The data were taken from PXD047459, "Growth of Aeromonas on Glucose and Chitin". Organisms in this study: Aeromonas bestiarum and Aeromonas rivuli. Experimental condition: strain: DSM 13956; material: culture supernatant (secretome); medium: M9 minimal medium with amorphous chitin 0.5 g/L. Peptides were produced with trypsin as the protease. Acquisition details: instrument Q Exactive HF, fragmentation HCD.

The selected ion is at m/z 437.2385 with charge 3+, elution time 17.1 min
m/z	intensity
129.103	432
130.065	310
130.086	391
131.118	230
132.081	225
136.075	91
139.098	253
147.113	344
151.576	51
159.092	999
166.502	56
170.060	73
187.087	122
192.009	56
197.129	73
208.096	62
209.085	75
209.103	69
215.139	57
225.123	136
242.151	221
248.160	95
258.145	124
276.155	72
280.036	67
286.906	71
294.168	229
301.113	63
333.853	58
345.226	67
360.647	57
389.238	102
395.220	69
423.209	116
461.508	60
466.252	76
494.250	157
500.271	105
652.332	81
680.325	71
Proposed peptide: RHEAWLQLEK [99%]
Elemental formula: C59H92N18O16; Mass error: -0.2 ppm; Matched intensity: 59%; Cleavages seen: 7 of 9; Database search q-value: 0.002; Precursor neutral mass: 1308.694 Da; Order taken from the database: R1-H2, L6-Q7
Assignments: 147.113 y(1) | 276.155 y(2) | 389.238 y(3) | 294.168 b(2) | 423.209 b(3) | 494.250 b(4) | 680.325 b(5) | 129.103 y(1)-H2O | 130.086 y(1)-NH3 | 258.145 y(2)-H2O | 500.271 y(4)-NH3 | 395.220 a(3) | 466.252 a(4) | 652.332 a(5) | 242.151 internal-LQ | 159.092 W immonium